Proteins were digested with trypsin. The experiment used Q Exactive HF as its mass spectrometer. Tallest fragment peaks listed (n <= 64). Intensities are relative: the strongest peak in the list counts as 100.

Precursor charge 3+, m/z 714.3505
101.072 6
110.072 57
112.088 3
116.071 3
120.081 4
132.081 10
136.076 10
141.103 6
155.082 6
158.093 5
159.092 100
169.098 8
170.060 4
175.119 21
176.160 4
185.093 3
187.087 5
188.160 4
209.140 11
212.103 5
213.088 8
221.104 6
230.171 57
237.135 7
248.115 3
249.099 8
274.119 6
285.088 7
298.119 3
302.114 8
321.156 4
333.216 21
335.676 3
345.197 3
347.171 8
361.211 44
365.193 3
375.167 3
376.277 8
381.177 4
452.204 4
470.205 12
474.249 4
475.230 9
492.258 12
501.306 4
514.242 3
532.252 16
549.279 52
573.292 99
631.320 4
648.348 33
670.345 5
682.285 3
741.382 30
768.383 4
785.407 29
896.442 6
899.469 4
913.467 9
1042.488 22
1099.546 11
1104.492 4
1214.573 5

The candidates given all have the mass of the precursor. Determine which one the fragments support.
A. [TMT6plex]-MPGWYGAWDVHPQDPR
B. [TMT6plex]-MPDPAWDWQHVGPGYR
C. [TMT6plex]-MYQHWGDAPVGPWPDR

Option B, [TMT6plex]-MPDPAWDWQHVGPGYR.

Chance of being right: 99%
Explained peaks:
- 101.072: Q immonium
- 110.072: H immonium
- 112.088: R-NH3 immonium
- 136.076: Y immonium
- 141.103: internal-PA-CO
- 155.082: internal-GP
- 158.093: y1-NH3
- 159.092: W immonium
- 169.098: internal-PA
- 175.119: y1
- 185.093: internal-PD-CO
- 209.140: internal-HV-CO
- 212.103: internal-GPG
- 213.088: internal-PD
- 230.171: whole tag
- 237.135: internal-HV
- 274.119: internal-WD-CO
- 302.114: internal-WD
- 321.156: y2-NH3
- 333.216: a1
- 361.211: b1
- 365.193: internal-QHV
- 375.167: internal-GPGY
- 381.177: internal-PDPA
- 452.204: internal-WQH
- 470.205: internal-DPAW
- 474.249: y4-H2O
- 475.230: y4-NH3
- 492.258: y4
- 532.252: y5-NH3
- 549.279: y5
- 573.292: b3
- 631.320: y6-NH3
- 648.348: y6
- 670.345: b4
- 682.285: internal-PDPAWD
- 741.382: b5
- 768.383: y7-NH3
- 785.407: y7
- 896.442: y8-NH3
- 913.467: y8
- 1042.488: b7
- 1099.546: y9
- 1214.573: y10